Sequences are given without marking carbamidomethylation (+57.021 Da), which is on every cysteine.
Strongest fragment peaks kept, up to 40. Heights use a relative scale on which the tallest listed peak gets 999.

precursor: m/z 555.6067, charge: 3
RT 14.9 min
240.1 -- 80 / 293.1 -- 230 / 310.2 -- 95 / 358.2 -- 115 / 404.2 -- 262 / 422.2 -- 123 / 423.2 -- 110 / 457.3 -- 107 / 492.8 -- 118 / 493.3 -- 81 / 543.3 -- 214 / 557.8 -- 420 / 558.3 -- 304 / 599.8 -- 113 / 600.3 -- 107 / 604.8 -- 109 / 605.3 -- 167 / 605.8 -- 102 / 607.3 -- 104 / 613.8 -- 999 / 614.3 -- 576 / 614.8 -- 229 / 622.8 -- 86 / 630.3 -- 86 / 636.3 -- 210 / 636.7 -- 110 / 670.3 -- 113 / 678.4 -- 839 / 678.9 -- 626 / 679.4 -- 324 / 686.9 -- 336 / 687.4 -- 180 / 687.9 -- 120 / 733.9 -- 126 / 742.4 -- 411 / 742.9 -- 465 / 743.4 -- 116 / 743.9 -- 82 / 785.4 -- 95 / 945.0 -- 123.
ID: KQAKEEAQAEIEQY, probability 0.99
Modifications: none
Explained intensity: 35%
Bonds covered: 6 of 13
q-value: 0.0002
Protein's organism: Homo sapiens
Precursor neutral mass: 1663.798 Da
Order not fixed by the main ion series: K1-A7, E10-I11
Peak annotations: 310.2 y2 +QY | 785.4 b7 | 457.3 b8^2+ +Q | 492.8 b9^2+ +A | 613.8 b11^2+ +EI | 678.4 b12^2+ +E | 742.4 b13^2+ +Q | 422.2 y3-NH3 | 240.1 b2-NH3 | 604.8 b11-H2O^2+ | 293.1 b5^2+ or y2-NH3

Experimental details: The sample is from Homo sapiens. Proteogenomic atlas of the healthy human neural retina, combining long-read RNA sequencing, whole-genome sequencing and shotgun proteomics to find novel transcript and protein isoforms. Neural retina from three donors without visual impairment was digested with several proteases to maximise coverage and searched against a custom database of predicted novel open reading frames. Sample details: material: neural retina; clinical group: healthy (no visual impairment). The digesting enzyme was chymotrypsin. Spectrometer: timsTOF Pro 2. The fragment scans are low resolution (about ±0.5 m/z).